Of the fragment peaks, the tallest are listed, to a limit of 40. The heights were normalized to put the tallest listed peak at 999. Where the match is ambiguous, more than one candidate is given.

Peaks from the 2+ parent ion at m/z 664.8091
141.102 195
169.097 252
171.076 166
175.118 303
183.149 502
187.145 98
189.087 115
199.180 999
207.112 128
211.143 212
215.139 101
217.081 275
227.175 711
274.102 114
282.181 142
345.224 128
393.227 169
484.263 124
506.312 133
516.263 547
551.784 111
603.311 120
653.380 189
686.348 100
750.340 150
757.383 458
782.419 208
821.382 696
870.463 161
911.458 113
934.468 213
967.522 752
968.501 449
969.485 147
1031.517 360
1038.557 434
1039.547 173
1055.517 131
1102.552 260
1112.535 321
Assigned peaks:
ion	m/z
y(1)	175.118
y(3)	393.227
y(4)	506.312
y(5)	653.380
y(6)	782.419
y(7)	911.458
y(9)	1055.517
y(10)	1112.535
b(2)	217.081
b(3)	274.102
a(2)	189.087
Assignment: TDGSGEEFLAFR (confidence 0.99)
Modified residues: none; Elemental formula: C58H85N15O21; Calculated mass: 1327.6044 Da; Cleavages seen: 8 of 11; Species: Cupriavidus metallidurans; Measured neutral mass: 1327.604 Da; Residues the ladder does not order: T1-D2, S4-G5, A10-F11

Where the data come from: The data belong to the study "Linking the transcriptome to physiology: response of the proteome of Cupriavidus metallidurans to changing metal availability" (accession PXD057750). The sample was taken from Cupriavidus metallidurans CH34. Proteolysis: trypsin. Measured on Orbitrap Exploris 480 (HCD).